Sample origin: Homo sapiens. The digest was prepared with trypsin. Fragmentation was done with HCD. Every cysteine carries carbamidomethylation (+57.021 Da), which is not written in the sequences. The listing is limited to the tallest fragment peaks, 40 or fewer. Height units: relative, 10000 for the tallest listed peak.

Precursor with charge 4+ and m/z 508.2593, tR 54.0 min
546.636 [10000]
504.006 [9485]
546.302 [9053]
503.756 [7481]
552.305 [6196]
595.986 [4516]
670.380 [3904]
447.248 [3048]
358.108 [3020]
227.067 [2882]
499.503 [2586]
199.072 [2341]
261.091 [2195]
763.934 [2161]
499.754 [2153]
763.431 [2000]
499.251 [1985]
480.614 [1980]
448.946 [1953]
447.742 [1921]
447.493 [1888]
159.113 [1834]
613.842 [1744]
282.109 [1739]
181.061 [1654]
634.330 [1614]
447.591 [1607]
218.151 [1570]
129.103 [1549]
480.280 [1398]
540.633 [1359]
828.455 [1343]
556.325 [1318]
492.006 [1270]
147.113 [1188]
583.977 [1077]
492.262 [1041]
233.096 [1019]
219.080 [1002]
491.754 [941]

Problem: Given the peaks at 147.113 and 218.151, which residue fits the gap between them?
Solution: A difference of 71.038 is observed; it matches alanine (A), residue mass 71.037.

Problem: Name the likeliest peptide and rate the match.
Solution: EDMESVLDKMRDHLIAK (secure)

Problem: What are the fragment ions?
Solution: 504.01: p-NH3^4+, 503.76: p-H2O^4+, 552.31: y14^3+, 595.99: y15^3+, 670.38: y11^2+, 358.11: b3-H2O, 227.07: b2-H2O, 261.09: int. ME, 763.93: y13^2+ isotope, 763.43: y13^2+, 480.61: y12^3+ isotope, 613.84: y10^2+, 634.33: y16^3+, 218.15: y2, 129.10: y1-H2O, 480.28: y12^3+, 556.33: y9^2+, 147.11: y1, 233.10: int. ME-CO

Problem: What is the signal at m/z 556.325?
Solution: For m/z 556.325, the assignment is y9^2+: the last 9 residues (KMRDHLIAK), charge 2+.

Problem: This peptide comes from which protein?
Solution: Signal recognition particle receptor subunit alpha (SRPRA, P08240), residues 336 to 352.

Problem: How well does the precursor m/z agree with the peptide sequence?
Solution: With a calculated m/z of 508.2566, the error comes to +5.3 ppm.